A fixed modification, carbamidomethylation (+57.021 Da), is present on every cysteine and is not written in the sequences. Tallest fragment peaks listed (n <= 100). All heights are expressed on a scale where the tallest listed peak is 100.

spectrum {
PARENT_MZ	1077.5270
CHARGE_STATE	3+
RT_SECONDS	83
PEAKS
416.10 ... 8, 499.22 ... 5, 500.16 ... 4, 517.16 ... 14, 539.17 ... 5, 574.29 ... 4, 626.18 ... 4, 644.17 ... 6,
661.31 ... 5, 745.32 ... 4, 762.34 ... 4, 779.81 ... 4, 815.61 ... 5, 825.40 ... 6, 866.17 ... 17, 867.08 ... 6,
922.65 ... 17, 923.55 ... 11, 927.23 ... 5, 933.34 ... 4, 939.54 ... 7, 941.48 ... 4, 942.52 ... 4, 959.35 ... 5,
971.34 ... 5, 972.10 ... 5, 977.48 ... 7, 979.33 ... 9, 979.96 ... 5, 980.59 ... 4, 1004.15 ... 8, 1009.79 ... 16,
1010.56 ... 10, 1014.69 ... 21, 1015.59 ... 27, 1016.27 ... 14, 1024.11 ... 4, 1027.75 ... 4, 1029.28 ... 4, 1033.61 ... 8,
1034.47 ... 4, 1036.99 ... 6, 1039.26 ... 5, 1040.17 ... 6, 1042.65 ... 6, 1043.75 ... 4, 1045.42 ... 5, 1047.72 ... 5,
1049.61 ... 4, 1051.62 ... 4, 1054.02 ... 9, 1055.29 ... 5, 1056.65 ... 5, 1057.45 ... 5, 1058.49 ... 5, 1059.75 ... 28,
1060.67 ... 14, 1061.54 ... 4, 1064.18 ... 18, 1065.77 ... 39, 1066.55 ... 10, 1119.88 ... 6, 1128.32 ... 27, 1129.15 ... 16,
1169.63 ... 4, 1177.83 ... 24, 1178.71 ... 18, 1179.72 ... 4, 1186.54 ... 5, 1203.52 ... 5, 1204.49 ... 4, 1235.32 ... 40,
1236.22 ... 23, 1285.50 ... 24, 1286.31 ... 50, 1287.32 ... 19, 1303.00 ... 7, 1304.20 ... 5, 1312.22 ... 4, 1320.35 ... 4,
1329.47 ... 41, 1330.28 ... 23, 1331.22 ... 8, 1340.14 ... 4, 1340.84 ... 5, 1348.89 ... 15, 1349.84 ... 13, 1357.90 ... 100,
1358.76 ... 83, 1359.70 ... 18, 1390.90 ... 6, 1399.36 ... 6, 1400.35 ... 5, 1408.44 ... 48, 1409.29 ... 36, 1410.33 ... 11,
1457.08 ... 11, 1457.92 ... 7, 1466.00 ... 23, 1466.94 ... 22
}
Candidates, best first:
1) DANDTGSTDVQVALLTAQINHLQGHFAEHK	very strong
Molecular formula: C138H216N42O48 | Calculated mass: 3229.5752 Da | Error: -5.0 ppm | Intensity explained: 40% | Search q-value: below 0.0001 | Precursor neutral mass: 3229.559 Da | Residues whose order the peaks leave open: D1-A2, V12-A13, T16-Q23, G24-K30
Annotation: 416.10: b4 | 499.22: b5-H2O | 517.16: b5 | 574.29: b6 | 644.17: b7-NH3 | 661.31: b7 | 762.34: b8 | 825.40: y7 | 866.17: y15^2+ | 922.65: y16^2+ | 959.35: b10-NH3 | 979.33: y17^2+ | 1014.69: y18^2+ or b20^2+ | 1015.59: y28^3+ | 1064.18: y19^2+ | 1128.32: y20^2+ | 1177.83: y21^2+ | 1235.32: y22^2+ | 1285.50: y23^2+ | 1329.47: y24^2+ | 1348.89: y25-H2O^2+ | 1357.90: y25^2+ | 1408.44: y26^2+ | 1466.00: y27^2+

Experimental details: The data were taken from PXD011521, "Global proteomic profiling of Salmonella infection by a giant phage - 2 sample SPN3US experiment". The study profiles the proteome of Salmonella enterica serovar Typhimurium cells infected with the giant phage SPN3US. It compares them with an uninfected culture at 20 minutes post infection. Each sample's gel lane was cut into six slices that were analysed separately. Proteolysis was carried out with trypsin. Instrument: LTQ Orbitrap Velos. Low-resolution MS/MS; allow 0.5 m/z on fragment masses.